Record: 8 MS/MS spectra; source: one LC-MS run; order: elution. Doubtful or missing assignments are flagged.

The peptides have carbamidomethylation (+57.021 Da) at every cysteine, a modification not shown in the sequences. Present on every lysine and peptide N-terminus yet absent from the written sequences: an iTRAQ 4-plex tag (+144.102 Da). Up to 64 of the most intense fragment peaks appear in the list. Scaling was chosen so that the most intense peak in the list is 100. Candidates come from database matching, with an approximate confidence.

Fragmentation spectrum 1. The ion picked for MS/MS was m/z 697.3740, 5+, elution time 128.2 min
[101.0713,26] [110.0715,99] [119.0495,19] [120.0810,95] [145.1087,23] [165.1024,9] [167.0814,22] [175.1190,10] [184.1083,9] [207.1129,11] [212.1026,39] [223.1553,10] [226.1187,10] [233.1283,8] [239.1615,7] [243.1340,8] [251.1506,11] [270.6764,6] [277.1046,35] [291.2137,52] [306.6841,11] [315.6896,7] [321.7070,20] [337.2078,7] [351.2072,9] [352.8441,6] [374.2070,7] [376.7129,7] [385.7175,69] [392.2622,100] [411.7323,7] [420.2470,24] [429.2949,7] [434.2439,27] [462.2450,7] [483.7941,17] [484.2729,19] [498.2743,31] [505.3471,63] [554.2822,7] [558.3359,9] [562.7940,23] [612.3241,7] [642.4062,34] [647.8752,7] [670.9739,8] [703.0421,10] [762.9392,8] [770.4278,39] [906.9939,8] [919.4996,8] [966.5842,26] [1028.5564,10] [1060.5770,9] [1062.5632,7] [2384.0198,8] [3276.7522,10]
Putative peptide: ERLSAS[Phospho]PQEVGKPYLESFQPNLHITK with an M+2 precursor (95%)
PTMs: phosphorylation on S6
From protein: Reticulon-4 (Rtn4, Q99P72)
Peak annotations: y2 = 392.2622, immonium H = 110.0715, immonium F = 120.0810, b6-H3PO4(2+) = 385.7175, y3 = 505.3471, y1 = 291.2137, b6-H3PO4 = 770.4278, PN internal = 212.1026, y4 = 642.4062, b8-H3PO4(2+) = 498.2743, b7-H3PO4(2+) = 434.2439, y7 = 966.5842, immonium Q = 101.0713, b9-H3PO4(2+) = 562.7940, tag ion = 145.1087, y4(2+) = 321.7070, y7(2+) = 483.7941, LH internal = 251.1506, b4-H2O(2+) = 306.6841, LH-CO internal = 223.1553, PQ internal = 226.1187, EVGK internal = 558.3359, b5(2+) = 351.2072, PN-CO internal = 184.1083, b14-H3PO4(2+) = 906.9939, LE internal = 243.1340, b4(2+) = 315.6896, VGK internal = 429.2949, b10-H3PO4(2+) = 612.3241, PNLH internal = 462.2450, PYL internal = 374.2070

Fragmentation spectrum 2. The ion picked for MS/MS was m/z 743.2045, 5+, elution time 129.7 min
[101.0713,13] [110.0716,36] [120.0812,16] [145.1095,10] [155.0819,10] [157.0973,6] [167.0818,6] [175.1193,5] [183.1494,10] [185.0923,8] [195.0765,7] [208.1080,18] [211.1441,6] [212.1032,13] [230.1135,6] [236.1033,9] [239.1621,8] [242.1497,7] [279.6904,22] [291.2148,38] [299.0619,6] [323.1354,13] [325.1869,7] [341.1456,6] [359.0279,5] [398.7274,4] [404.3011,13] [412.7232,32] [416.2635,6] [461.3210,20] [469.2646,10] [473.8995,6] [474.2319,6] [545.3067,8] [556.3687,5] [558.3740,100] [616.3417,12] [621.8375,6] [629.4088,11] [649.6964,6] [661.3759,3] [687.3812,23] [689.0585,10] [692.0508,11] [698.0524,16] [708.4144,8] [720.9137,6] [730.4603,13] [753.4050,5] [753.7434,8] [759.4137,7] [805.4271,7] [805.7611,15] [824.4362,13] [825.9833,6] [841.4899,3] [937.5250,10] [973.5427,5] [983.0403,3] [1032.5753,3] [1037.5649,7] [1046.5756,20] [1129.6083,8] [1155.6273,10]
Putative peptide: LSAEAAHLPHLRPLPES[Phospho]QPSSSPLLQTAPGIK with an M+1 precursor (40%); LSAEAAHLPHLRPLPESQPSSS[Phospho]PLLQTAPGIK with an M+1 precursor (30%); LSAEAAHLPHLRPLPESQPS[Phospho]SSPLLQTAPGIK with an M+1 precursor (15%); LSAEAAHLPHLRPLPESQPSS[Phospho]SPLLQTAPGIK with an M+1 precursor (10%)
From protein: Nuclear receptor corepressor 2 (Ncor2, Q9WU42)
Peak annotations, taking the likeliest candidate: y4 = 558.3740, y1 = 291.2148, immonium H = 110.0716, b7(2+) = 412.7232, b6 = 687.3812, y4(2+) = 279.6904, y3 = 461.3210, y2 = 404.3011, y6 = 730.4603, immonium Q = 101.0713, b7 = 824.4362, QT-H2O internal = 212.1032, b5 = 616.3417, y5 = 629.4088, PG internal = 155.0819, b8 = 937.5250, tag ion = 145.1095, LP-CO internal = 183.1494, b8(2+) = 469.2646, b4 = 545.3067, b20-H3PO4(2+) = 1129.6083, PS internal = 185.0923, LQ internal = 242.1497, b18-H3PO4(2+) = 1037.5649, QT internal = 230.1135, b12(2+) = 720.9137, PS-H2O internal = 167.0818, b14(2+) = 825.9833, PS-CO internal = 157.0973, LP internal = 211.1441, b3 = 416.2635, b17-H3PO4(2+) = 973.5427, y7-NH3 = 841.4899

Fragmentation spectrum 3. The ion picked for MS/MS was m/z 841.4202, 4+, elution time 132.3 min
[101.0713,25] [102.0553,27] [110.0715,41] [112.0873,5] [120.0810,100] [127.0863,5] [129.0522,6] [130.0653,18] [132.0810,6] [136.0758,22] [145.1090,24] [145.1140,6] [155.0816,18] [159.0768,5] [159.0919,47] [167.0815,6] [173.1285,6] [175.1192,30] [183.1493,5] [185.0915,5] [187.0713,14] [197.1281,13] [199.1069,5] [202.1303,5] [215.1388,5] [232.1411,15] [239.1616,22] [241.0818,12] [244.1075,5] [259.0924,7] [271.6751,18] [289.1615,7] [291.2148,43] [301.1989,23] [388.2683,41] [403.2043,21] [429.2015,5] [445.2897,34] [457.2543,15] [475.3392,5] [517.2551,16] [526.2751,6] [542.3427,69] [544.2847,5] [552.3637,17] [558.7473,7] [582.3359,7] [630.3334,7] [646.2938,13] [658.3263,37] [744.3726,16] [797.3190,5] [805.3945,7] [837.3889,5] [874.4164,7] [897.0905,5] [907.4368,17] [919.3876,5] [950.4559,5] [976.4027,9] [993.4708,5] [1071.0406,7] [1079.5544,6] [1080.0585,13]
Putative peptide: SPGASNFSTLPKIS[Phospho]PSSLSNNYNNINNR with an M+1 precursor (45%); SPGASNFSTLPKISPSSLS[Phospho]NNYNNINNR with an M+1 precursor (15%); SPGASNFSTLPKISPS[Phospho]SLSNNYNNINNR with an M+1 precursor (10%); SPGASNFSTLPKISPSS[Phospho]LSNNYNNINNR with an M+1 precursor (10%); something else (20%)
Peak annotations, taking the likeliest candidate: immonium F = 120.0810, b6 = 658.3263, y1 = 175.1192, tag ion = 145.1090, a2 = 301.1989, immonium Y = 136.0758, y3 = 403.2043, y7 = 907.4368, y6 = 744.3726, b4 = 457.2543, b1 = 232.1411, y18-H3PO4(2+)+i = 1080.0585, y2 = 289.1615, y5 = 630.3334, b7 = 805.3945, b8-H2O = 874.4164, b5-H2O = 526.2751, y18-H3PO4(2+) = 1079.5544, immonium R-NH3 = 112.0873, b9 = 993.4708, b5 = 544.2847

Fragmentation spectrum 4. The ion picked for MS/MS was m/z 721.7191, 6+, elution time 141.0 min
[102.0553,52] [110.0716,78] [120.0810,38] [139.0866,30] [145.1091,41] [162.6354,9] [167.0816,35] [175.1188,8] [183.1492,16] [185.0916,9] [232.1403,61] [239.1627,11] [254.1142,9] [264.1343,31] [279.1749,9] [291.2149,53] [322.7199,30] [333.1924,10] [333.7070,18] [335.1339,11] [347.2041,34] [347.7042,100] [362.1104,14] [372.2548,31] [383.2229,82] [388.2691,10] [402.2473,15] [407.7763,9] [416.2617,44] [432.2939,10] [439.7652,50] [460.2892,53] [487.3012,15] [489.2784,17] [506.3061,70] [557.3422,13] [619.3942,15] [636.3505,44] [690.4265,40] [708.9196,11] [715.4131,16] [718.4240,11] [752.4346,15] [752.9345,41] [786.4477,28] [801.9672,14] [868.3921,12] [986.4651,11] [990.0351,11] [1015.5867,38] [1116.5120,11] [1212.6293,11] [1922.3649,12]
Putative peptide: TTIPHALLTWRPTSGEAEPPS[Phospho]PSAVSEKPLDAISQK with an M+1 precursor (45%); TTIPHALLTWRPTS[Phospho]GEAEPPSPSAVSEKPLDAISQK with an M+1 precursor (15%); TTIPHALLTWRPTSGEAEPPSPS[Phospho]AVSEKPLDAISQK with an M+1 precursor (10%); TTIPHALLTWRPT[Phospho]SGEAEPPSPSAVSEKPLDAISQK with an M+1 precursor (10%); something else (20%)
Peak annotations, taking the likeliest candidate: b5(2+) = 347.7042, b6(2+) = 383.2229, immonium H = 110.0716, y3 = 506.3061, y1 = 291.2149, b3 = 460.2892, immonium E = 102.0553, b7(2+) = 439.7652, tag ion = 145.1091, y11(2+)+i = 752.9345, y5 = 690.4265, y8 = 1015.5867, PS-H2O internal = 167.0816, b2 = 347.2041, y3-NH3 = 489.2784, y2-NH3 = 402.2473, b8-H2O(2+) = 487.3012, y11(2+) = 752.4346, y4 = 619.3942, y12(2+) = 801.9672, PPS[Phospho] internal = 362.1104, b4 = 557.3422, y10(2+) = 708.9196, a3 = 432.2939, PS internal = 185.0916

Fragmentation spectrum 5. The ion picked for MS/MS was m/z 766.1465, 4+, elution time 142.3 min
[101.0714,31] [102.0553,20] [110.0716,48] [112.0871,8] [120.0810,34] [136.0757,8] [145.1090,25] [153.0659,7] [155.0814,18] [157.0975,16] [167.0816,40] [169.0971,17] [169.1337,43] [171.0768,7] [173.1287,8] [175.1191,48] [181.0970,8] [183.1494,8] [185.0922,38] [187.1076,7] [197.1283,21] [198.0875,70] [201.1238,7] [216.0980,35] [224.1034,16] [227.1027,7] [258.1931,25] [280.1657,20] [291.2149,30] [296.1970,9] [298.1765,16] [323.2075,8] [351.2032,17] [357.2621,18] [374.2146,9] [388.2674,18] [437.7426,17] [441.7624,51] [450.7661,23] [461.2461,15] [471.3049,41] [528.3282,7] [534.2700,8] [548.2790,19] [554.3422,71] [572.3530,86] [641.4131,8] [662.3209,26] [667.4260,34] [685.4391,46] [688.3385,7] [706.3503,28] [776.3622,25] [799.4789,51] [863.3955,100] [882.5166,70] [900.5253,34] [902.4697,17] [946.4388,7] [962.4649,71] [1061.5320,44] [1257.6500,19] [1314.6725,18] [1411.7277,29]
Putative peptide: LVNTLNTVPSLGQS[Phospho]PGPVVVSNNSSAQR with an M+2 precursor (65%); LVNTLNTVPS[Phospho]LGQSPGPVVVSNNSSAQR with an M+2 precursor (30%)
From protein: Pogo transposable element with ZNF domain (Pogz, Q8BZH4)
Peak annotations, taking the likeliest candidate: y8 = 863.3955, b4 = 572.3530, y9 = 962.4649, b4-H2O = 554.3422, NT-H2O internal = 198.0875, b7-H2O = 882.5166, b6 = 799.4789, y1 = 175.1191, b5 = 685.4391, y10 = 1061.5320, VP-CO internal = 169.1337, b3 = 471.3049, PS-H2O internal = 167.0816, PS internal = 185.0922, NT internal = 216.0980, b5-H2O = 667.4260, b7 = 900.5253, immonium Q = 101.0714, y14 = 1411.7277, y6 = 662.3209, tag ion = 145.1090, b1 = 258.1931, y7 = 776.3622, VP internal = 197.1283, TVP-H2O internal = 280.1657, y5 = 548.2790, y12 = 1257.6500, y13 = 1314.6725, PG internal = 155.0814, b2 = 357.2621, VS-H2O internal = 169.0971, PGPV internal = 351.2032, TVP internal = 298.1765, PS-CO internal = 157.0975, y4 = 461.2461, y3 = 374.2146, PVV internal = 296.1970, TV-CO internal = 173.1287, immonium R-NH3 = 112.0871, TV internal = 201.1238, VS internal = 187.1076

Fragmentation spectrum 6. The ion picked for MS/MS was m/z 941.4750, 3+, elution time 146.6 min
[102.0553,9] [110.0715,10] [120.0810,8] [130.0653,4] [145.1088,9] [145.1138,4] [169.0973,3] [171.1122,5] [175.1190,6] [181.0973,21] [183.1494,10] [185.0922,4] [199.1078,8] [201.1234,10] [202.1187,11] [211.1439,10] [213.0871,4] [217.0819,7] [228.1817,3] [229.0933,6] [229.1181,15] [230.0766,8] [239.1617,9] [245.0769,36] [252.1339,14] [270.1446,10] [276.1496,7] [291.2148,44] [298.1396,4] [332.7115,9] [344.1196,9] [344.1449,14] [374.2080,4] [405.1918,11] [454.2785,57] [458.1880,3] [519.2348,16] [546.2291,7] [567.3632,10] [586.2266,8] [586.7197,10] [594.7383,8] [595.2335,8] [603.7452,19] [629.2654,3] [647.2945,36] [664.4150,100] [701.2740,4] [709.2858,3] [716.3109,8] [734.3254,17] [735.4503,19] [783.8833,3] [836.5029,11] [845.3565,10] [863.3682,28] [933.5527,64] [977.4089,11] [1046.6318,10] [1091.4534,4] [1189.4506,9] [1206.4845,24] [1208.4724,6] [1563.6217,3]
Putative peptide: MENQSENNDIDEVIIPTAPLYK with an M+1 precursor (99%)
PTMs: only the fixed ones
From protein: Tumor susceptibility gene 101 protein (Tsg101, Q61187)
Peak annotations: y4 = 664.4150, y7 = 933.5527, y2 = 454.2785, y1 = 291.2148, DE internal = 245.0769, b4 = 647.2945, b6 = 863.3682, b9 = 1206.4845, PT-H2O internal = 181.0973, y5 = 735.4503, b5 = 734.3254, b3 = 519.2348, DI internal = 229.1181, PTA-H2O internal = 252.1339, DID internal = 344.1449, y6 = 836.5029, b2 = 405.1918, b7 = 977.4089, PTA internal = 270.1446, IP internal = 211.1439, b6-H2O = 845.3565, DI-CO internal = 201.1234, y3 = 567.3632, IP-CO internal = 183.1494, y8 = 1046.6318, tag ion = 145.1088, b9-NH3 = 1189.4506, immonium E = 102.0553, NND internal = 344.1196, y4(2+) = 332.7115, PT internal = 199.1078, b5-H2O = 716.3109, ND internal = 230.0766, SE internal = 217.0819, b1 = 276.1496, NN internal = 229.0933, PT-CO internal = 171.1122, b8 = 1091.4534, PLY internal = 374.2080, b12 = 1563.6217, NDID internal = 458.1880, AP internal = 169.0973

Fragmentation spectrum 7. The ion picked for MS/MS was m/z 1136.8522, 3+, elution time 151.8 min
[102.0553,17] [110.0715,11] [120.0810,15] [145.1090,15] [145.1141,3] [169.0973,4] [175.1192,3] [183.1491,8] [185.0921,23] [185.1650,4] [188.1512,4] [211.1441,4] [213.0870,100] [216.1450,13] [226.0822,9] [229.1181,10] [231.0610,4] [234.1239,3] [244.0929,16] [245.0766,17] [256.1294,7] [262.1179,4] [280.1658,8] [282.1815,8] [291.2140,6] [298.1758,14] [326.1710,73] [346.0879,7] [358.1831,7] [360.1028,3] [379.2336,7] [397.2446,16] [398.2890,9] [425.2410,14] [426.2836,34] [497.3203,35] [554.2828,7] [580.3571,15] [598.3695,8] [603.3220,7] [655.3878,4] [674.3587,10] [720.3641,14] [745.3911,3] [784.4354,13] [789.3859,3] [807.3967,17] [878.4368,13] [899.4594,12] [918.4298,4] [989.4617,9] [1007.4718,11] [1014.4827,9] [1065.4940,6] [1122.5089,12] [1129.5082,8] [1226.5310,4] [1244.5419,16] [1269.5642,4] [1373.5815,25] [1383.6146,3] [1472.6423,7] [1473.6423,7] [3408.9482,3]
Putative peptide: APLATGEDDDDEVPDLVENFDEASKNEAN[Deamidated] (75%); APLATGEDDDDEVPDLVENFDEASKN[Deamidated]EAN (20%)
From protein: Transcription factor BTF3 (Btf3, Q64152)
Peak annotations, taking the likeliest candidate: PD internal = 213.0870, EVP internal = 326.1710, b4 = 497.3203, b3 = 426.2836, b12 = 1373.5815, PD-CO internal = 185.0921, y6 = 807.3967, immonium E = 102.0553, ED internal = 245.0766, b11 = 1244.5419, EN internal = 244.0929, tag ion = 145.1090, immonium F = 120.0810, b5-H2O = 580.3571, VPDL internal = 425.2410, y5 = 720.3641, b7 = 784.4354, y7 = 878.4368, b1 = 216.1450, b8 = 899.4594, y9 = 1122.5089, y8 = 1007.4718, EV internal = 229.1181, b9 = 1014.4827, a3 = 398.2890, y8-H2O = 989.4617, EN-H2O internal = 226.0822, PL-CO internal = 183.1491, b5 = 598.3695, PLA internal = 282.1815, b10 = 1129.5082, b13+i = 1473.6423, SKNE internal = 603.3220, b13 = 1472.6423, PDLVE internal = 554.2828, DDD internal = 346.0879, b6 = 655.3878, PL internal = 211.1441, b11-H2O = 1226.5310, DD internal = 231.0610, NF internal = 262.1179, y10 = 1269.5642, a1 = 188.1512, NF-CO internal = 234.1239, EDD internal = 360.1028, y11 = 1383.6146, y6-H2O = 789.3859

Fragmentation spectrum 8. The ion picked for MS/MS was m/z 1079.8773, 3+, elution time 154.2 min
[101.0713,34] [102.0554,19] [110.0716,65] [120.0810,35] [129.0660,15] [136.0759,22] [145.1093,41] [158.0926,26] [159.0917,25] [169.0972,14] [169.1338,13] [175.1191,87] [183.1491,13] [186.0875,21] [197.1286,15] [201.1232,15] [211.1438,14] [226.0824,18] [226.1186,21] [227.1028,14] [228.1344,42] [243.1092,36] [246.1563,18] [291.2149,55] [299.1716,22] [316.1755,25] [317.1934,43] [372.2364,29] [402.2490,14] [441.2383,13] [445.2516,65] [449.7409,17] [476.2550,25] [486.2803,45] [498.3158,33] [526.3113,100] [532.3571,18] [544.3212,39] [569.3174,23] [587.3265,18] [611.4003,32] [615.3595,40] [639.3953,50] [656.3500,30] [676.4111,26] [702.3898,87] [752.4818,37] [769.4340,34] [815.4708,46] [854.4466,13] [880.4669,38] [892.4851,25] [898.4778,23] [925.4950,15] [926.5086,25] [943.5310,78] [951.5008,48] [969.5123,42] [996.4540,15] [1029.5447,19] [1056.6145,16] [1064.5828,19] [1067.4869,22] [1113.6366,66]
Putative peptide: VQNTS[Phospho]LEAIVQNASSDNQGIQLSAVQAAR with an M+1 precursor (80%); VQNTS[Phospho]LEAIVQN[Deamidated]ASSDNQGIQLSAVQAAR (5%)
From protein: Importin subunit alpha-3 (Kpna4, O35343)
Peak annotations, taking the likeliest candidate: y7 = 702.3898, y1 = 175.1191, y9 = 943.5310, y11 = 1113.6366, y4 = 445.2516, y8 = 815.4708, b3 = 486.2803, y3 = 317.1934, b8-H3PO4 = 969.5123, VQ internal = 228.1344, tag ion = 145.1093, y6 = 615.3595, y5 = 544.3212, QN internal = 243.1092, immonium Q = 101.0713, b6-H3PO4 = 769.4340, b5-H3PO4 = 656.3500, b2 = 372.2364, y1-NH3 = 158.0926, y9-NH3 = 926.5086, b4-H2O = 569.3174, b7-H3PO4 = 898.4778, b8 = 1067.4869, QGI internal = 299.1716, NA internal = 186.0875, immonium E = 102.0554, y2 = 246.1563, b4 = 587.3265, y10 = 1056.6145, LS internal = 201.1232, b7 = 996.4540

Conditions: Organism(s): Mus musculus. The peptides come from proteins digested with trypsin. For these measurements the instrument was Q Exactive.